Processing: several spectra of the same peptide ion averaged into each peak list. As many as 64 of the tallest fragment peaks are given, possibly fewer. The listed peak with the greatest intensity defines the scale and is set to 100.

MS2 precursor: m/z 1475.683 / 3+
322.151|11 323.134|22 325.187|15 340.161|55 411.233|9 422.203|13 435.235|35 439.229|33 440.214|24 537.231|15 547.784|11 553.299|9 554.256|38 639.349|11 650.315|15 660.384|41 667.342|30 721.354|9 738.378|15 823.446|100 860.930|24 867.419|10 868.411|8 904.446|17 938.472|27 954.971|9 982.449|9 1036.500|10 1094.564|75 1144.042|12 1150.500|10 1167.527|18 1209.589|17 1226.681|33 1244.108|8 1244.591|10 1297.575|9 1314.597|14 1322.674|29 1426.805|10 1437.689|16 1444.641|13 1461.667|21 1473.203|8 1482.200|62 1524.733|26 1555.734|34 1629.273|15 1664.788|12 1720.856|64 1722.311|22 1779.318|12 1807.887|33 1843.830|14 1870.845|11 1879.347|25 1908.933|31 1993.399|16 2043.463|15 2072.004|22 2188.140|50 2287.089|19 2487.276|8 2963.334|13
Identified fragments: y3 = 435.24 | y5 = 660.38 | y6 = 823.45 | y7 = 938.47 | y9 = 1094.56 | y9^2 = 547.78 | y10 = 1209.59 | y11 = 1322.67 | y12 = 1437.69 | y13 = 1524.73 | y15 = 1720.86 | y15^2 = 860.93 | y16 = 1807.89 | y16^2 = 904.45 | y17 = 1908.93 | y17^2 = 954.97 | y18 = 2072.00 | y18^2 = 1036.50 | y20 = 2287.09 | y20^2 = 1144.04 | y22^2 = 1244.11 | y26^2 = 1482.20 | y27^2 = 1555.73 | y28^2 = 1629.27 | y29^2 = 1664.79 | y30^2 = 1722.31 | b3 = 340.16 | b4 = 439.23 | b5 = 554.26 | b6 = 667.34 | b7 = 738.38 | b8 = 867.42 | b9 = 982.45 | y26-H2O^2 = 1473.20 | y33-H2O^2 = 1870.85 | b3-H2O = 322.15 | b3-NH3 = 323.13 | b4-NH3 = 422.20 | b5-NH3 = 537.23 | b6-NH3 = 650.32 | b7-NH3 = 721.35 | b11-H2O = 1150.50 | b12-H2O = 1297.58 | b13-H2O = 1444.64 | a4 = 411.23 | a6 = 639.35 | PQV internal = 325.19 | PQVD internal = 440.21 | PQVDI internal = 553.30 | b8+i = 868.41 | y22^2+i = 1244.59
Assignment: NPQVDIAEDN[Deamidated]AFFPSEYSLSQYTSPVSDLDGVDYPKPYR (prob. 0.99)
Mods: deamidation on N10 | Chemical formula: C199H286N46O69 | Backbone bonds with an ion: 26 of 38 | Order not fixed by the main ion series: N1-Q3, P14-Y17, S18-L19, S20-Q21, P25-V26, G31-V32, P35-K36, P37-R39

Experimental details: The sample under study is from Escherichia coli. For these spectra the fragmentation method was HCD.